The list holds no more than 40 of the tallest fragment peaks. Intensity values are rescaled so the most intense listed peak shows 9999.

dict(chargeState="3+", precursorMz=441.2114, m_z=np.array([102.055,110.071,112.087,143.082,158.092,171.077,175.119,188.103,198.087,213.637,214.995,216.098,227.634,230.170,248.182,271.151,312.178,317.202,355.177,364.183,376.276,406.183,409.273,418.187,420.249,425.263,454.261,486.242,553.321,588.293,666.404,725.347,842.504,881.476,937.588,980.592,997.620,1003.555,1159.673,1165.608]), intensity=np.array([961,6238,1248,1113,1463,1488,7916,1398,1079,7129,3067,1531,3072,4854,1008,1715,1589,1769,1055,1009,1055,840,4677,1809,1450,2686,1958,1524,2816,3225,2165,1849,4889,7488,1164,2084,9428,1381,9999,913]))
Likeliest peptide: [+229.1629]-SHSEGLM[+15.9949]C[+57.0215]R
Probability correct: 0.98
Monoisotopic mass: 1320.6117 Da; Bond coverage: 5 of 8; Organism: Homo sapiens; Measured neutral mass: 1320.612 Da
Assigned peaks:
m/z 175.119: y(1)
m/z 317.202: b(1)
m/z 454.261: b(2)
m/z 227.634: b(2) 2+
m/z 271.151: b(3) 2+
m/z 364.183: b(5) 2+
m/z 158.092: y(1)-NH3
m/z 418.187: y(3)-CH4SO
m/z 588.293: y(5)-CH4SO
m/z 355.177: b(5)-H2O 2+
m/z 102.055: imm. E
m/z 110.071: imm. H
m/z 112.087: imm. R-NH3
m/z 230.170: tag ion

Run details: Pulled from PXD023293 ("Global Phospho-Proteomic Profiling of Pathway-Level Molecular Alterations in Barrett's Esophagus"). In terms of species, the sample is from Homo sapiens. Conditions of this sample: material: esophageal biopsy; multiplexed: Barrett's esophagus, paired adjacent normal and non-Barrett's control biopsies. Proteolysis was carried out with trypsin. Instrument for these spectra: Q Exactive HF-X. Peaks come from MaxQuant's processed lists, in which most multiply charged fragments are given as 1+.